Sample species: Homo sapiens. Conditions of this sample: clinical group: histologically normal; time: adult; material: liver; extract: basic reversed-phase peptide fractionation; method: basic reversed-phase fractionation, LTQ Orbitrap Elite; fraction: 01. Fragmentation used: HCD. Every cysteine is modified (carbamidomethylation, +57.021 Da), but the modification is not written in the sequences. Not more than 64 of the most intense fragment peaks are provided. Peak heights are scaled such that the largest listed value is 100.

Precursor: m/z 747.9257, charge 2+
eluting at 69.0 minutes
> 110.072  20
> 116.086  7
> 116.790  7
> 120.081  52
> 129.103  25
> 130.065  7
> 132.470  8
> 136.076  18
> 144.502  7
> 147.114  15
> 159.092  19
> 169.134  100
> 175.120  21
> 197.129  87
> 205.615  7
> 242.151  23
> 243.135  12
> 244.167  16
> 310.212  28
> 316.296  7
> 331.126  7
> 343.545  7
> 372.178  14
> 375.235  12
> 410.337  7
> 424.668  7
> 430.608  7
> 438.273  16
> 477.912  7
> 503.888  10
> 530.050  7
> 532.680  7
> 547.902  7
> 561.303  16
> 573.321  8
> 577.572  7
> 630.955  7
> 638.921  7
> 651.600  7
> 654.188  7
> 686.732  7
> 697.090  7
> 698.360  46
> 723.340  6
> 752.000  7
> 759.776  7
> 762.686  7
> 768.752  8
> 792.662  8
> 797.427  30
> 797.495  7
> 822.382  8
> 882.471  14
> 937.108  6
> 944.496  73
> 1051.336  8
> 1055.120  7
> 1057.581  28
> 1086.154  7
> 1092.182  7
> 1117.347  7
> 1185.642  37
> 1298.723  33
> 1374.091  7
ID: PVLQIFVHGESLR
Confidence: 99%
Mods: none
Elemental formula: C69H111N19O18
Mass error: +0.9 ppm
Bond coverage: 9 of 12
Protein: Long-chain-fatty-acid--CoA ligase 5 (ACSL5, Q9ULC5)
Residues: 567-579
Taxon: Homo sapiens
Stretches of unproven order: P1-V2, G9-E10, S11-L12
Labelled peaks: 175.120 (y1), 375.235 (y3), 561.303 (y5), 698.360 (y6), 797.427 (y7), 944.496 (y8), 1057.581 (y9), 1185.642 (y10), 1298.723 (y11), 197.129 (b2), 310.212 (b3), 438.273 (b4), 797.495 (b7), 169.134 (a2), 242.151 (int(LQ)), 110.072 (immonium H), 120.081 (immonium F)